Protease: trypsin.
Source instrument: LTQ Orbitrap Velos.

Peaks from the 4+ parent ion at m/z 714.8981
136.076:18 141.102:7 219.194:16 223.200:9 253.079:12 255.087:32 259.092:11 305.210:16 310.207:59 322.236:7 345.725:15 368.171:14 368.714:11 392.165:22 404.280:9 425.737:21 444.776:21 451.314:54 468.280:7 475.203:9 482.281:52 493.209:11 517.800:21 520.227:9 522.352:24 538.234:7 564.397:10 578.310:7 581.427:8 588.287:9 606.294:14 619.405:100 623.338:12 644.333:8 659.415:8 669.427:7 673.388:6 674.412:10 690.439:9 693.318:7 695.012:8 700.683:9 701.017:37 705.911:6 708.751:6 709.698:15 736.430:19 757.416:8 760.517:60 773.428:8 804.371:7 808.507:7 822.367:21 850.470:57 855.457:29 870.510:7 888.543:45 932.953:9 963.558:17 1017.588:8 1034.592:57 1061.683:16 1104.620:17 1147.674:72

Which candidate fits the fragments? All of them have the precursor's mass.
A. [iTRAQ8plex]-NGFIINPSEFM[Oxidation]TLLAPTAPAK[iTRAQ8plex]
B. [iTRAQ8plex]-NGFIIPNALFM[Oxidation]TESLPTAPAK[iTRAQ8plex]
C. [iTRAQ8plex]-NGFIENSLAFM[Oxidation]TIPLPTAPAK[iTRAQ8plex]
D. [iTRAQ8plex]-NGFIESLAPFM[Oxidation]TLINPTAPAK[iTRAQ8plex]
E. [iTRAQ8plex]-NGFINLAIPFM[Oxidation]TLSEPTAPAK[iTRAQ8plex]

E fits best.

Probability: 99%
Ion assignments:
| m/z | ion |
|---|---|
| 305.210 | whole tag |
| 310.207 | y3++ |
| 345.725 | y4++ |
| 392.165 | int PFM[Oxidation] |
| 444.776 | y6++ |
| 451.314 | y1 |
| 493.209 | int PFM[Oxidation]T |
| 522.352 | y2 |
| 606.294 | int PFM[Oxidation]TL |
| 619.405 | y3 |
| 623.338 | b3 |
| 690.439 | y4 |
| 736.430 | b4 |
| 850.470 | b5 |
| 855.457 | y13++ |
| 888.543 | y6 |
| 963.558 | b6 |
| 1017.588 | y7 |
| 1034.592 | b7 |
| 1104.620 | y8 |
| 1147.674 | b8 |